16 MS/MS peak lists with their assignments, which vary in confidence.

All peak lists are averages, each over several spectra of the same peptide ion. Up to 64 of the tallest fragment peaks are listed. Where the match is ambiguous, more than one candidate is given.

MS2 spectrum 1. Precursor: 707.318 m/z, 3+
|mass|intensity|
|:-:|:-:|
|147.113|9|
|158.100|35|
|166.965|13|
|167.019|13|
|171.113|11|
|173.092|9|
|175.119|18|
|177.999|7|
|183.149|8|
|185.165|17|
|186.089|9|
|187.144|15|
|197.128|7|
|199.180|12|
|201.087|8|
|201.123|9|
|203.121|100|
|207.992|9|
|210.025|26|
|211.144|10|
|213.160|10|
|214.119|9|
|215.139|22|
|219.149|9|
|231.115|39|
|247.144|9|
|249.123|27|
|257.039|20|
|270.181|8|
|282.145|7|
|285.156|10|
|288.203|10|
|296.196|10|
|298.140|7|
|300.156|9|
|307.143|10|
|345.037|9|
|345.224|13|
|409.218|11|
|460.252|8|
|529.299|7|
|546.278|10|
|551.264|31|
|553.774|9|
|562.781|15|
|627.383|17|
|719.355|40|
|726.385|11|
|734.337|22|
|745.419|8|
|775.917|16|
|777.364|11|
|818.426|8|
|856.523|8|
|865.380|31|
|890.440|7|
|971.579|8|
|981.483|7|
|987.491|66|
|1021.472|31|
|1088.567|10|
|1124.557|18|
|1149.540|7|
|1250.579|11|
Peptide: MVFEFTDTQGVMGMHYAR 0.99
Fragment annotation: 175.119 -> y1, 203.121 -> a2, 231.115 -> b2, 285.156 -> int. QGV, 409.218 -> y3, 546.278 -> y4, 734.337 -> y6, 865.380 -> y7, 1021.472 -> y9, 1149.540 -> y10, 1250.579 -> y11

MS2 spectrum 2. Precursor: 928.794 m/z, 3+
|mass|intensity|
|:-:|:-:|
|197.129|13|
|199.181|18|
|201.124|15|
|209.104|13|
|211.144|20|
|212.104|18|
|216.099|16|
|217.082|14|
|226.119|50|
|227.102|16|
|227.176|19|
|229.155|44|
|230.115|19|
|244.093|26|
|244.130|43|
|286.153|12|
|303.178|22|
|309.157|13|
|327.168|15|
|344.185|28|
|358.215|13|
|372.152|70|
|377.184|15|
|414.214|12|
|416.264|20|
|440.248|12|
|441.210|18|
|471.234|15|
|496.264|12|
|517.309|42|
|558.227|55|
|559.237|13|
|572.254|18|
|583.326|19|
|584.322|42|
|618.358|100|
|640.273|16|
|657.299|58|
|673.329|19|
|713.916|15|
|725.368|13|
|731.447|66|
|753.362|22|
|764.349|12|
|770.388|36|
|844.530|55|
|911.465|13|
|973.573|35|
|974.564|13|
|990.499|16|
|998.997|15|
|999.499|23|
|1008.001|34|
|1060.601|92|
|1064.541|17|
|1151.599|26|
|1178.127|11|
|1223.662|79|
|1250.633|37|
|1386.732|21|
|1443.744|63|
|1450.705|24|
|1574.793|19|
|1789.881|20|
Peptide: NEQWVLPQTNMGYYSELLTTLQR 0.99
Fragment annotation: 199.181 -> int. LL-CO, 211.144 -> int. LP, 212.104 -> int. QT-H2O, 216.099 -> a2, 217.082 -> int. SE, 226.119 -> int. PQ, 227.176 -> int. LL, 230.115 -> int. QT, 244.093 -> b2, 286.153 -> y2-NH3, 303.178 -> y2, 309.157 -> int. PQT-H2O, 327.168 -> int. PQT, 372.152 -> b3, 414.214 -> int. QWV, 416.264 -> y3, 440.248 -> int. LPQT, 441.210 -> int. PQTN, 517.309 -> y4, 558.227 -> b4, 559.237 -> b4+i, 572.254 -> int. PQTNM, 618.358 -> y5, 640.273 -> b5-NH3, 657.299 -> b5, 731.447 -> y6, 753.362 -> b6-NH3, 770.388 -> b6, 844.530 -> y7, 973.573 -> y8, 974.564 -> y8+i, 998.997 -> y17-H2O^2, 999.499 -> y17-NH3^2, 1008.001 -> y17^2, 1060.601 -> y9, 1064.541 -> y18^2, 1223.662 -> y10, 1386.732 -> y11, 1443.744 -> y12, 1574.793 -> y13, 1789.881 -> y15

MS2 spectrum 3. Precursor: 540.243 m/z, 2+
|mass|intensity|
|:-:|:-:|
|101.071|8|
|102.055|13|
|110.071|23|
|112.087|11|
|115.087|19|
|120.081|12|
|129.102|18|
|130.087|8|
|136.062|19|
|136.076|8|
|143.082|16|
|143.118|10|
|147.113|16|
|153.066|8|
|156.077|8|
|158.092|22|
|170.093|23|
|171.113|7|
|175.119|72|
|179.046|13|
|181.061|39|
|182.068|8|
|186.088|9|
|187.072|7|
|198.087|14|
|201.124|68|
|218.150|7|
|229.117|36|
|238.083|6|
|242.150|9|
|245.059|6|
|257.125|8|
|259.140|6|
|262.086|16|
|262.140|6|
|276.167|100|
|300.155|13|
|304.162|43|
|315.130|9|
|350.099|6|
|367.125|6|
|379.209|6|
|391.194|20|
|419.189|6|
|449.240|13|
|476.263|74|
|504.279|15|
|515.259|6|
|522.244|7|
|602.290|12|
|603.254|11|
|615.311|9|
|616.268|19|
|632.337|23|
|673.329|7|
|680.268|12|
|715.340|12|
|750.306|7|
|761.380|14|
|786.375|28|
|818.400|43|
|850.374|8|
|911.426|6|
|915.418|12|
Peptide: NM(ox)GEQIDTR 0.99
Fragment annotation: 101.071 -> immonium Q, 102.055 -> immonium E, 112.087 -> immonium R-NH3, 158.092 -> y1-NH3, 175.119 -> y1, 198.087 -> b2-CH4SO, 245.059 -> b2-NH3, 259.140 -> y2-NH3, 262.086 -> b2, 276.167 -> y2, 315.130 -> int. GEQ, 391.194 -> y3, 504.279 -> y4, 615.311 -> y5-NH3, 632.337 -> y5, 761.380 -> y6, 818.400 -> y7

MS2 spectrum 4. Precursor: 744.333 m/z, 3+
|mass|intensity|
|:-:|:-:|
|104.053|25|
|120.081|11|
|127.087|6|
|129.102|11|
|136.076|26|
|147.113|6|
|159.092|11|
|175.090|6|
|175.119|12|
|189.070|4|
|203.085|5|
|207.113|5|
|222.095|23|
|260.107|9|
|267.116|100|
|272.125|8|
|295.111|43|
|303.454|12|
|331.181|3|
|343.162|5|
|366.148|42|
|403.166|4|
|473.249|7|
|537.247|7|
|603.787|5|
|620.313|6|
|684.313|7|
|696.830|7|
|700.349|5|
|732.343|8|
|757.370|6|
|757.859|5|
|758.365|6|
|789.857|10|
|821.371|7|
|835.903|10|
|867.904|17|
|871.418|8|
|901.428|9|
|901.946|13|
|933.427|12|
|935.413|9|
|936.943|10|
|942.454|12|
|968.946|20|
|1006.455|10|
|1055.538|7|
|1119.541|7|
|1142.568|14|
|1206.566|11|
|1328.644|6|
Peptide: MYAMGVDAWSLANHFSQM(ox)R 0.99
Fragment annotation: 104.053 -> immonium M, 120.081 -> immonium F, 136.076 -> immonium Y, 159.092 -> immonium W, 175.090 -> int. AM-CO, 175.119 -> y1, 189.070 -> int. MG, 203.085 -> int. AM, 260.107 -> int. AMG, 267.116 -> a2, 272.125 -> int. GVD, 295.111 -> b2, 343.162 -> int. GVDA, 366.148 -> b3, 403.166 -> int. MGVD, 473.249 -> y4-CH4SO, 537.247 -> y4, 603.787 -> y10^2, 620.313 -> y5-CH4SO, 684.313 -> y5, 696.830 -> y11^2, 700.349 -> y12-CH4SO^2, 732.343 -> y12^2, 757.370 -> y6-CH4SO, 757.859 -> y13-CH4SO^2, 758.365 -> y13-CH4SO^2+i, 789.857 -> y13^2, 821.371 -> y6, 835.903 -> y15-CH4SO^2, 867.904 -> y15^2, 871.418 -> y7-CH4SO, 901.428 -> y16-CH4SO^2, 933.427 -> y16^2, 935.413 -> y7, 936.943 -> y17-CH4SO^2, 942.454 -> y8-CH4SO, 968.946 -> y17^2, 1006.455 -> y8, 1055.538 -> y9-CH4SO, 1119.541 -> y9, 1142.568 -> y10-CH4SO, 1206.566 -> y10, 1328.644 -> y11-CH4SO

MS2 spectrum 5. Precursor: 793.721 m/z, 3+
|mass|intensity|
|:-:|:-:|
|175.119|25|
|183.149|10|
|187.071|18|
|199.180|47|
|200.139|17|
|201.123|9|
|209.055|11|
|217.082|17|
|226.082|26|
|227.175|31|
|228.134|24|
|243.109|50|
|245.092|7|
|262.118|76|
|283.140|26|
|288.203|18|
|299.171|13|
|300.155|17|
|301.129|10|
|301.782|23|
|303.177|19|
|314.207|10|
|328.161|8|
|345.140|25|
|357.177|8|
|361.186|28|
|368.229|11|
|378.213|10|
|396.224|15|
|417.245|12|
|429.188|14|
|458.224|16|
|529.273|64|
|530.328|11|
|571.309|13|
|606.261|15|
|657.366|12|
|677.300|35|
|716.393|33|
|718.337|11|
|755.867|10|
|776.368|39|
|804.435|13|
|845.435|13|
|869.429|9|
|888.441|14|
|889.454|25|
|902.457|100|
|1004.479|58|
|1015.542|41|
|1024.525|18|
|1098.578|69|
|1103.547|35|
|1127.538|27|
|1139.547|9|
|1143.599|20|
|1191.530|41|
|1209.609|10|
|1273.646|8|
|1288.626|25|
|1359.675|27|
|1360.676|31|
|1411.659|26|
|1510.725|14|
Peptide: NQWNVNIVGSQDGYFKPEQR 0.99
Fragment annotation: 175.119 -> y1, 226.082 -> b2-NH3, 243.109 -> b2, 303.177 -> y2, 328.161 -> int. NVN, 429.188 -> b3, 529.273 -> y4, 657.366 -> y5, 755.867 -> y13^2, 804.435 -> y6, 869.429 -> b7, 1024.525 -> y8, 1139.547 -> y9, 1411.659 -> y12, 1510.725 -> y13

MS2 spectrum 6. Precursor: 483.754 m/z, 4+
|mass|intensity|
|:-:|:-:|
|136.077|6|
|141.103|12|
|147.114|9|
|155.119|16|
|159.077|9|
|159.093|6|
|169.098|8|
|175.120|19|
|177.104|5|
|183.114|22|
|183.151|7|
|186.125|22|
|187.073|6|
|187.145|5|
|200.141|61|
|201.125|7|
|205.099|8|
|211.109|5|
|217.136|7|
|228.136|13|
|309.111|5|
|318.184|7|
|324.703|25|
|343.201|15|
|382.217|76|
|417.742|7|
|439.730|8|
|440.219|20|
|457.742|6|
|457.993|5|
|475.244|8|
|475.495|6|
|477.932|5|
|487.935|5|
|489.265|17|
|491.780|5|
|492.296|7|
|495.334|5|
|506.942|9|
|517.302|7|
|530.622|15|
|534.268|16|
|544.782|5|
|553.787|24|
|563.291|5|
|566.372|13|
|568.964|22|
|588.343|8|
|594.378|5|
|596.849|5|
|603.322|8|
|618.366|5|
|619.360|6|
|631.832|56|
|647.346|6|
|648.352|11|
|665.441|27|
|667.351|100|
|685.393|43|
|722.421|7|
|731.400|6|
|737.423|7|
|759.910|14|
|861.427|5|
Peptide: NLDAGKAGVEVDDRGFIR 0.99
Fragment annotation: 159.077 -> int. DA-CO, 175.120 -> y1, 177.104 -> int. GF-CO, 186.125 -> int. GK, 187.073 -> int. DA, 200.141 -> a2, 205.099 -> int. GF, 211.109 -> b2-NH3, 228.136 -> b2, 318.184 -> int. GFI, 324.703 -> y5^2, 382.217 -> y6^2, 439.730 -> y7^2, 487.935 -> y13^3, 489.265 -> y8^2, 492.296 -> y4, 506.942 -> y14^3, 530.622 -> y15^3, 544.782 -> y9-H2O^2, 553.787 -> y9^2, 568.964 -> y16^3, 603.322 -> y10^2, 631.832 -> y11^2, 667.351 -> y12^2, 731.400 -> y13^2, 759.910 -> y14^2, 861.427 -> y7-NH3

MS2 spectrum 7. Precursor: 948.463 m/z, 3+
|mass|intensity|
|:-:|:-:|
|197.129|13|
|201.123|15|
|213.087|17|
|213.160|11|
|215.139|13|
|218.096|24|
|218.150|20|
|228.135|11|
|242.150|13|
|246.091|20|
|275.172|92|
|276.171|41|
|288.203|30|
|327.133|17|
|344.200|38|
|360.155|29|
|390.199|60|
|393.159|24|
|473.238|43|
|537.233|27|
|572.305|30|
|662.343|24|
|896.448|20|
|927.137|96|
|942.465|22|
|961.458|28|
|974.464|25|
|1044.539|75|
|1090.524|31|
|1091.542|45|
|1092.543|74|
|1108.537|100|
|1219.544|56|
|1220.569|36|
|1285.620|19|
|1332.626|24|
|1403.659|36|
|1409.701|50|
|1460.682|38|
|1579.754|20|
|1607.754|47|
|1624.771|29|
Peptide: NMFIRPSDEELAGFKPDFIVM(ox)N(deam)GAK 0.99
Fragment annotation: 201.123 -> y2-NH3, 213.087 -> int. PD, 213.160 -> int. IV, 218.096 -> a2, 218.150 -> y2, 242.150 -> int. LAG, 246.091 -> b2, 275.172 -> y3, 276.171 -> int. FK, 360.155 -> int. PDF, 390.199 -> y4, 393.159 -> b3, 473.238 -> y5-CH4SO, 537.233 -> y5, 572.305 -> y6-CH4SO, 662.343 -> b5, 896.448 -> y8, 927.137 -> prec-CH4SO^3, 942.465 -> prec-H2O^3, 961.458 -> b8, 974.464 -> b17^2, 1044.539 -> y10-CH4SO, 1108.537 -> y10, 1219.544 -> b10, 1332.626 -> b11, 1403.659 -> b12, 1460.682 -> b13, 1579.754 -> a14, 1607.754 -> b14

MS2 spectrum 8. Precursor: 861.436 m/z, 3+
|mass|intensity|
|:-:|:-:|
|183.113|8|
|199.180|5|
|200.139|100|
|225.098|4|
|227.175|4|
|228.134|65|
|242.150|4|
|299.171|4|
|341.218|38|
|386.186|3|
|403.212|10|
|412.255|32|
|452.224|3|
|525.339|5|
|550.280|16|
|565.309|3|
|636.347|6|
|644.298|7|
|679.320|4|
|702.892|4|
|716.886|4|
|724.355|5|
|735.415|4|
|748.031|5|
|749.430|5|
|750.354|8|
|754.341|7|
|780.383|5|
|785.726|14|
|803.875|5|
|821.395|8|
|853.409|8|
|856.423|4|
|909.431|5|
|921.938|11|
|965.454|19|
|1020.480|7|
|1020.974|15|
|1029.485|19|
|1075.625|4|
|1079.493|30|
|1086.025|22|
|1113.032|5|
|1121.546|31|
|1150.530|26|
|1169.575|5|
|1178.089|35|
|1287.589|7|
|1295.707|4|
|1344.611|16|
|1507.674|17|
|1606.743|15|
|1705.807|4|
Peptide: NILAIQSHVVYGHAGNSAAEFPMR 0.99
Fragment annotation: 199.180 -> int. IL-CO, 200.139 -> a2, 225.098 -> int. SH, 227.175 -> int. IL, 228.134 -> b2, 242.150 -> int. IQ, 341.218 -> b3, 386.186 -> y3-NH3, 403.212 -> y3, 412.255 -> b4, 452.224 -> int. QSHV, 525.339 -> b5, 550.280 -> y4, 644.298 -> y12^2, 679.320 -> y5, 716.886 -> b13^2, 748.031 -> y21^3, 750.354 -> y6, 754.341 -> y14^2, 785.726 -> y22^3, 803.875 -> y15^2, 821.395 -> y7, 853.409 -> y16^2, 921.938 -> y17^2, 965.454 -> y18^2, 1020.480 -> y19-H2O^2, 1020.974 -> y19-NH3^2, 1029.485 -> y19^2, 1075.625 -> b10, 1079.493 -> y10, 1086.025 -> y20^2, 1113.032 -> y21-NH3^2, 1121.546 -> y21^2, 1150.530 -> y11, 1169.575 -> y22-NH3^2, 1178.089 -> y22^2, 1287.589 -> y12, 1295.707 -> b12, 1344.611 -> y13, 1507.674 -> y14, 1606.743 -> y15, 1705.807 -> y16

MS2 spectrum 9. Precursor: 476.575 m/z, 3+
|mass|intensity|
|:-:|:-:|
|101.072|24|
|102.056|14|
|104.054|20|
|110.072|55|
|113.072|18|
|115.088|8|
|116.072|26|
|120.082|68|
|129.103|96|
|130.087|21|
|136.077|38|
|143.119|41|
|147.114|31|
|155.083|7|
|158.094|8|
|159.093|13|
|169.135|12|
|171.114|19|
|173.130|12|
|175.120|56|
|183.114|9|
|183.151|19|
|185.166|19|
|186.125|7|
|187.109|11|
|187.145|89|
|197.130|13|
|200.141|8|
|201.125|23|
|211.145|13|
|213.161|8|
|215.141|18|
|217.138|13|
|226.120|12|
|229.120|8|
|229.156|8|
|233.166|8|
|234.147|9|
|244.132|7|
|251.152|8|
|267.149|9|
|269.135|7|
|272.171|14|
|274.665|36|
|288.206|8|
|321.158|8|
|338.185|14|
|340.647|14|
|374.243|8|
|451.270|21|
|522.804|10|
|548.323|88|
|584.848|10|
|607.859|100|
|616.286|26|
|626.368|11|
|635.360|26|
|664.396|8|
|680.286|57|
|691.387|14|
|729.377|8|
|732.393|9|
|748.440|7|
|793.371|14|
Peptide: M(ox)RNFDLSPLYR 0.99
Fragment annotation: 104.054 -> immonium M, 120.082 -> immonium F, 136.077 -> immonium Y, 158.094 -> y1-NH3, 175.120 -> y1, 274.665 -> y4^2, 321.158 -> y2-NH3, 338.185 -> y2, 340.647 -> b5^2, 451.270 -> y3, 548.323 -> y4, 616.286 -> b5-CH4SO, 635.360 -> y5, 680.286 -> b5, 729.377 -> b6-CH4SO, 748.440 -> y6, 793.371 -> b6

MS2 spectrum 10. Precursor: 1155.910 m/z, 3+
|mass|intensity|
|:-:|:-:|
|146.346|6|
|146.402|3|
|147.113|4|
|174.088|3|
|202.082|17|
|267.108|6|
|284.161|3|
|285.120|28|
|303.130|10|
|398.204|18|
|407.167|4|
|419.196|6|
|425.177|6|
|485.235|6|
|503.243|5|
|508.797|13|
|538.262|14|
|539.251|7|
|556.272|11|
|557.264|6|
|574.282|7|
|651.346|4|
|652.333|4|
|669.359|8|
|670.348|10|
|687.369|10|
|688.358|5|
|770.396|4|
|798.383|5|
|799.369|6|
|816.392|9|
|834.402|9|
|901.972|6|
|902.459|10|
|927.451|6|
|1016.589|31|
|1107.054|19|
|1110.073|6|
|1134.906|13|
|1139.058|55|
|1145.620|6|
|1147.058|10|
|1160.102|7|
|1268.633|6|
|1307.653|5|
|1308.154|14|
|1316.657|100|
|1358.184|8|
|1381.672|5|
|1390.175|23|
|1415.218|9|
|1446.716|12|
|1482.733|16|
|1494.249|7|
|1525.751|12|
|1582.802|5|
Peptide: NSTLSALM(ox)PSETSSQISNATNGIEPPRGYVSIK 0.90
Fragment annotation: 147.113 -> y1, 174.088 -> a2, 202.082 -> b2, 285.120 -> b3-H2O, 303.130 -> b3, 398.204 -> b4-H2O, 419.196 -> int. SALM(ox), 485.235 -> b5-H2O, 503.243 -> b5, 508.797 -> y9^2, 556.272 -> b6-H2O, 557.264 -> b6-NH3, 574.282 -> b6, 669.359 -> b7-H2O, 670.348 -> b7-NH3, 687.369 -> b7, 770.396 -> b8-CH4SO, 816.392 -> b8-H2O, 834.402 -> b8, 901.972 -> y17^2, 902.459 -> y17^2+i, 1016.589 -> y9, 1145.620 -> y10, 1160.102 -> y22^2, 1307.653 -> y25-H2O^2, 1308.154 -> y25-NH3^2, 1316.657 -> y25^2, 1358.184 -> y26-CH4SO^2, 1381.672 -> y26-NH3^2, 1390.175 -> y26^2, 1446.716 -> y27^2, 1525.751 -> y29^2

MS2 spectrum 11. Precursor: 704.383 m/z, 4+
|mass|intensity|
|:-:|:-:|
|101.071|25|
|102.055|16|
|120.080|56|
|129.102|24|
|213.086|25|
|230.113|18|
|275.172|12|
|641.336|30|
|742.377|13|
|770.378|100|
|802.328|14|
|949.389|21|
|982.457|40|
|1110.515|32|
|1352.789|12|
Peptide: NAREGIEPDQPGVVGPIKQIEALQQK 0.60
Fragment annotation: 101.071 -> immonium Q, 102.055 -> immonium E, 129.102 -> y1-H2O, 213.086 -> int. PD, 275.172 -> y2, 641.336 -> b6, 742.377 -> a7, 770.378 -> b7, 982.457 -> b9, 1110.515 -> b10, 1352.789 -> y12

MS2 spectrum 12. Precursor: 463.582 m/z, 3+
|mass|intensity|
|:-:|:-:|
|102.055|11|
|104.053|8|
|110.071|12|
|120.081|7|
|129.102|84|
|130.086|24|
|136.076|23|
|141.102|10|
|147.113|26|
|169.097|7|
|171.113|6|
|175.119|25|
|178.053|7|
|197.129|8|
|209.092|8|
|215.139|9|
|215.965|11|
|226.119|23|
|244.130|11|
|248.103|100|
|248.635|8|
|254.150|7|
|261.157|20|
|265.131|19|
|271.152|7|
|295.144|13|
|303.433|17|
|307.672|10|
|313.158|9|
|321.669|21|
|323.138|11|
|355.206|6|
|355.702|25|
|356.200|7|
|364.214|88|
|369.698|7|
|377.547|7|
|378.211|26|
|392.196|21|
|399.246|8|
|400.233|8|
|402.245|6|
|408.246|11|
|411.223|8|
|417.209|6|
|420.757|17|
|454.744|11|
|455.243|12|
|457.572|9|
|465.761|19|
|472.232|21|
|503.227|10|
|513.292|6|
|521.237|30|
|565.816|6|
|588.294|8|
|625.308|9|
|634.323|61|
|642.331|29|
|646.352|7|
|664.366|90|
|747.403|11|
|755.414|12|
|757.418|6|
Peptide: NRKNEILEMNK 0.99
Fragment annotation: 102.055 -> immonium E, 104.053 -> immonium M, 129.102 -> y1-H2O, 130.086 -> y1-NH3, 147.113 -> y1, 244.130 -> y2-NH3, 248.635 -> b4-NH3^2, 261.157 -> y2, 271.152 -> b2, 313.158 -> b5-NH3^2, 321.669 -> b5^2, 369.698 -> b6-NH3^2, 378.211 -> b6^2, 392.196 -> y3, 399.246 -> b3, 503.227 -> y4-H2O, 513.292 -> b4, 521.237 -> y4, 625.308 -> b5-NH3, 634.323 -> y5, 642.331 -> b5, 747.403 -> y6, 755.414 -> b6

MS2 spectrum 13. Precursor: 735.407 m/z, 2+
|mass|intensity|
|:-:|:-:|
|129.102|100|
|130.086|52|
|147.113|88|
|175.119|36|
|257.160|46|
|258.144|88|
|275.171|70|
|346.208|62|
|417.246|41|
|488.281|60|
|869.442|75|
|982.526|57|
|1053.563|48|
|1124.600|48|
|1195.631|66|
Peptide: NEVRDAALIAAAQK 0.90
Fragment annotation: 129.102 -> y1-H2O, 130.086 -> y1-NH3, 147.113 -> y1, 257.160 -> y2-H2O, 258.144 -> y2-NH3, 275.171 -> y2, 346.208 -> y3, 417.246 -> y4, 488.281 -> y5, 869.442 -> b8, 982.526 -> b9, 1053.563 -> b10, 1124.600 -> b11, 1195.631 -> b12

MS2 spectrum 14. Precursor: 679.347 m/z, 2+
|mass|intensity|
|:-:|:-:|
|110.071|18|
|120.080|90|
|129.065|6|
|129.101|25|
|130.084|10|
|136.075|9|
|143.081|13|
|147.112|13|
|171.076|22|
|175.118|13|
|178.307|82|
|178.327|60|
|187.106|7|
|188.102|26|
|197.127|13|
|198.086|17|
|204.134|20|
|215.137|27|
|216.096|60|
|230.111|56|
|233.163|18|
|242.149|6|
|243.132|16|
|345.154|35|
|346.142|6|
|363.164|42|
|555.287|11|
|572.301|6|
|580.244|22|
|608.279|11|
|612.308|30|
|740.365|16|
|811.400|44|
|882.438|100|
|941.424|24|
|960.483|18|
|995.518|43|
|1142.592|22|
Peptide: NTFIAAQGHDVGK 0.99
Fragment annotation: 110.071 -> immonium H, 120.080 -> immonium F, 129.101 -> y1-H2O, 130.084 -> y1-NH3, 143.081 -> int. AA, 147.112 -> y1, 187.106 -> y2-NH3, 188.102 -> a2, 198.086 -> b2-H2O, 204.134 -> y2, 216.096 -> b2, 345.154 -> b3-H2O, 346.142 -> b3-NH3, 363.164 -> b3, 555.287 -> y5, 612.308 -> y6, 740.365 -> y7, 811.400 -> y8, 882.438 -> y9, 995.518 -> y10, 1142.592 -> y11

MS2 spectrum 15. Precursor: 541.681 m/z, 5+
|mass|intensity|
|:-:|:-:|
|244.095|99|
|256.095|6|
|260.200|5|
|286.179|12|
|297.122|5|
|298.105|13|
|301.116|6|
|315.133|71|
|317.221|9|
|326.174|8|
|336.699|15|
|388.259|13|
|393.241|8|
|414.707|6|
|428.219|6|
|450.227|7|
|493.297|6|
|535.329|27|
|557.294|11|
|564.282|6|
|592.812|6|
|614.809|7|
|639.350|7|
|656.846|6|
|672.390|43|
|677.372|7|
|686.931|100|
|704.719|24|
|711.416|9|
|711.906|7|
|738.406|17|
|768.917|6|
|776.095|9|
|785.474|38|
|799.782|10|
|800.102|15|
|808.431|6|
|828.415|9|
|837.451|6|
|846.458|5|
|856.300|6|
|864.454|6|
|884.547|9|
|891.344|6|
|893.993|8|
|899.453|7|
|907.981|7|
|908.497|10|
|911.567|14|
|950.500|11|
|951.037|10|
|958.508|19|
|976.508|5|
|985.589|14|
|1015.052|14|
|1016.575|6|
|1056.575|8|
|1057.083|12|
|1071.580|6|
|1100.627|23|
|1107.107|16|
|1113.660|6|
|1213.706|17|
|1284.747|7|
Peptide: NEALM(ox)TEILHDHAIDTVIHFAGLK 0.99
Fragment annotation: 244.095 -> b2, 260.200 -> y2, 297.122 -> b3-H2O, 298.105 -> b3-NH3, 315.133 -> b3, 317.221 -> y3, 336.699 -> y6^2, 388.259 -> y4, 393.241 -> y7^2, 428.219 -> b4, 493.297 -> y9^2, 535.329 -> y5, 672.390 -> y6, 768.917 -> y14^2, 785.474 -> y7, 837.451 -> y15^2, 884.547 -> y8, 893.993 -> y16^2, 985.589 -> y9, 1015.052 -> y18^2, 1056.575 -> y19-H2O^2, 1057.083 -> y19-H2O^2+i, 1100.627 -> y10, 1213.706 -> y11, 1284.747 -> y12

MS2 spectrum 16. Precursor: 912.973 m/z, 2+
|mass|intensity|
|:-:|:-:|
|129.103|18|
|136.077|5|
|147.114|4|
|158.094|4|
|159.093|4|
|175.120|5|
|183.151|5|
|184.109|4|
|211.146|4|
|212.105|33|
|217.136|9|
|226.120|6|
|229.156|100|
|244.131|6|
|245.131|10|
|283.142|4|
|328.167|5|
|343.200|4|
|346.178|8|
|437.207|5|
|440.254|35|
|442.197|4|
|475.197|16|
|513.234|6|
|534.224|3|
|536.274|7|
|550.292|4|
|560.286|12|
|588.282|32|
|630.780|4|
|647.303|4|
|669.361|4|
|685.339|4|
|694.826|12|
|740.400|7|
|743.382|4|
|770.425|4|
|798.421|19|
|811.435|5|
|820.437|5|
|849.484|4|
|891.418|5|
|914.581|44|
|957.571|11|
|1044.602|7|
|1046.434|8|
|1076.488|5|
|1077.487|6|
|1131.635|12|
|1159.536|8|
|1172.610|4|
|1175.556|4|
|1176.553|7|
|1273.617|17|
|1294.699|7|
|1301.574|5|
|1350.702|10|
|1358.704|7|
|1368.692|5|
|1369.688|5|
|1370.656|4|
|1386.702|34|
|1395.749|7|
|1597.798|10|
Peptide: NAPFTYSSPTLSVEALK 0.90
Fragment annotation: 129.103 -> y1-H2O, 136.077 -> immonium Y, 147.114 -> y1, 158.094 -> a2, 283.142 -> b3, 811.435 -> y15-H2O^2, 820.437 -> y15^2, 957.571 -> y9, 1044.602 -> y10, 1131.635 -> y11, 1294.699 -> y12, 1395.749 -> y13

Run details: Organism(s): Escherichia coli. Fragmentation: HCD.